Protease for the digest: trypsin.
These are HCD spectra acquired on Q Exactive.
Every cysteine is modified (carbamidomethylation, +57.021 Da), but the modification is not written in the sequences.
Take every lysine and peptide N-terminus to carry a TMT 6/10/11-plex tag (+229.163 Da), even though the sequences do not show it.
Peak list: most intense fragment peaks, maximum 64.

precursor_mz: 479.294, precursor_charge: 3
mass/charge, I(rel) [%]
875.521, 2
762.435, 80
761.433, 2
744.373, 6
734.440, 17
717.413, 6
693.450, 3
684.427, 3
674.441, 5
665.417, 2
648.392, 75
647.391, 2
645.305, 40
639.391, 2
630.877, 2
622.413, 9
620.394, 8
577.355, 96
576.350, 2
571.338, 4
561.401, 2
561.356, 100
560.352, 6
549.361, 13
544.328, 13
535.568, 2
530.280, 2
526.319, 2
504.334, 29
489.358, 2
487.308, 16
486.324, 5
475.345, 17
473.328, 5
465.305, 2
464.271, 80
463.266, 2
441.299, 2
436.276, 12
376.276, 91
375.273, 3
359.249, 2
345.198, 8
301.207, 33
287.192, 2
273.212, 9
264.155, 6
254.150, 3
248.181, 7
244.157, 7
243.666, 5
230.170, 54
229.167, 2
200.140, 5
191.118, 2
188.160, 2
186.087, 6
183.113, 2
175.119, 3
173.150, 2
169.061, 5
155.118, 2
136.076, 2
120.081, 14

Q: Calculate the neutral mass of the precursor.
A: Evaluating 3 × (m/z − 1.00728) gives 1434.860 Da.

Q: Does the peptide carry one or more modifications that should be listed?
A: No, none to report.

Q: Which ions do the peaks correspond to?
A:
immonium Y 136.076
internal-AN 186.087
tag ion 230.170
y2-NH3^2 244.157
a1 273.212
b1 301.207
y1-NH3 359.249
y1 376.276
a2 436.276
b2 464.271
y2-H2O 486.324
y2-NH3 487.308
y2 504.334
y3-NH3 544.328
a3 549.361
y3 561.356
b3 577.355
a4 620.394
b4 648.392
y4 674.441
a5 734.440
b5 762.435
b6 875.521

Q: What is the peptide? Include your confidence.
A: AYLANIGQK (very high, 99%)

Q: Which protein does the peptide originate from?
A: Argininosuccinate synthase (ASS1, P00966), residues 33 to 41.

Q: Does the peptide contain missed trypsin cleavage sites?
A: The peptide contains none.

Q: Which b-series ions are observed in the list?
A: b1, b2, b3, b4, b5 and b6.

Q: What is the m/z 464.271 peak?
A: The peak at m/z 464.271 is assigned to b2, which represents the first 2 residues (AY), charge 1+.